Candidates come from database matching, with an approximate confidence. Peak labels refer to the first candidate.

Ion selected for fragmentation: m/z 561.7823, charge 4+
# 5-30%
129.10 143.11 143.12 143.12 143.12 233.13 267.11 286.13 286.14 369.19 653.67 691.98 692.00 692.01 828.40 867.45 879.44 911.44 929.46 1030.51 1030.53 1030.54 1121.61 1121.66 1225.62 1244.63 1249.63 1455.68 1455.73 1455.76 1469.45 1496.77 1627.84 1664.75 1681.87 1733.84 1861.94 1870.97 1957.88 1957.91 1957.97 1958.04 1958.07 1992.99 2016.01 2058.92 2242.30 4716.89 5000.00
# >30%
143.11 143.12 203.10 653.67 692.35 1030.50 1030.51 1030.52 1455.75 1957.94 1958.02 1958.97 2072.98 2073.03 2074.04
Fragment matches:
y2	203.10
y7	867.45
y8	1030.50
y10	1244.63
y12	1455.73
y15	1861.94
y16	1958.97
y16(3+)	653.67
y17	2074.04
y17(3+)	692.00
b3	286.14
b15-H2O(2+)	879.44
a2	143.12
First choice: GIDPYDKPNTIYIERHEPS
P(correct): 90%
Alternative assignments: none
Elemental formula: C100H150N26O33; Calculated monoisotopic mass: 2243.0859 Da; Explained intensity: 30%; Bonds covered: 8 of 18; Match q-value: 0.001; Neutral mass: 2243.100 Da

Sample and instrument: Derived from Homo sapiens. Conditions of this sample: run type: fraction series; strain: IHW09093; material: HLA-homozygous B lymphoblastoid cells; medium: RPMI with 15% fetal bovine serum and sodium pyruvate; extract: HLA-DQ-bound peptides (SPVL3 antibody affinity eluate); fraction: RP-HPLC fraction 19. Take into account that no protease digestion was applied to these peptides. Tandem mass spectra were obtained on TripleTOF 5600.